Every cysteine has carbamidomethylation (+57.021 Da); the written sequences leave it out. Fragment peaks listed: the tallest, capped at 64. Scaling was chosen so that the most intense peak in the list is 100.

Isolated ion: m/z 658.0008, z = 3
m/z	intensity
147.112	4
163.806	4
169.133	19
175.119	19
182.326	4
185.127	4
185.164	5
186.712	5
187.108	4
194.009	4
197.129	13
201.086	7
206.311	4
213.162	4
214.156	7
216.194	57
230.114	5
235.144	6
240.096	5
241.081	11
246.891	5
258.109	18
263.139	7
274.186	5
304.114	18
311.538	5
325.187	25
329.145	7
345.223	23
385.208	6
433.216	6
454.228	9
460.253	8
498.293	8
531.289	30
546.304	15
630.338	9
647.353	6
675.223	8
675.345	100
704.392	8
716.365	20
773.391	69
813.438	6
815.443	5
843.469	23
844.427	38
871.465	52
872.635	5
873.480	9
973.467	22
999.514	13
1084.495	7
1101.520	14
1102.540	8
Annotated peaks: 175.119 = y1 +R | 274.186 = y2 +V | 345.223 = y3 +A | 460.253 = y4 +D | 531.289 = y5 +A | 716.365 = y7 +GQ | 773.391 = y8 +G | 844.427 = y9 +A | 973.467 = y10 +E | 1101.520 = y11 +Q | 433.216 = b3 +REF | 546.304 = b4 +L | 675.345 = b5 +E | 871.465 = b7 +PV | 999.514 = b8 +Q | 1084.495 = y11-NH3 | 647.353 = a5 | 843.469 = a7 | 169.133 = internal PV-CO | 197.129 = internal PV | 201.086 = internal EA | 230.114 = internal QE-CO | 240.096 = internal QE-H2O | 258.109 = internal QE | 325.187 = internal PVQ | 329.145 = internal QEA | 454.228 = internal EPVQ
Rank 1: REFLEPVQEAGGQADAVR
Match confidence: 99%
PTMs: none | Chemical formula: C84H134N26O29 | Theoretical neutral mass: 1970.9810 Da | Precursor mass error: -0.2 ppm | Explained intensity: 71% | Bond coverage: 13 of 17 | Protein's organism: Bos taurus | Order taken from the database: R1-F3, P6-V7, G12-Q13

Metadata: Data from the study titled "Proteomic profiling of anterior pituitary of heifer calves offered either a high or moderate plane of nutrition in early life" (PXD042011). The sample material stems from Bos taurus. Sample conditions: material: anterior pituitary; time: 21 weeks of age. Digest: trypsin. Fragmentation was carried out by HCD, with Q Exactive HF as the instrument.